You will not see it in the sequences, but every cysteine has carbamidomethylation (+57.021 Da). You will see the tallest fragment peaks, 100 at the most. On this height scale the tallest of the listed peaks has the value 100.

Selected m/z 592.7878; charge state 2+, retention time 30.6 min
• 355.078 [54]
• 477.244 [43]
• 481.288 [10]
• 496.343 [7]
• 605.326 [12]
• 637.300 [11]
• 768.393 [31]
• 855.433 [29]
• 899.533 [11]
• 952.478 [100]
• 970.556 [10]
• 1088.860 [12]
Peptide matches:
1) TMPSYTSLER (prob. 90%)
Modified residues: none
Error: +5.7 ppm
Explained intensity: 52%
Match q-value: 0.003
Neutral mass: 1183.561 Da
Termini: one end was not made by the enzyme
Stretches of unproven order: T1-M2, T6-R10
Peak labels: 605.33 y5, 768.39 y6, 855.43 y7, 952.48 y8

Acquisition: Material from Arabidopsis thaliana was analysed. Digestion was done with trypsin. Which instrument? Q Exactive.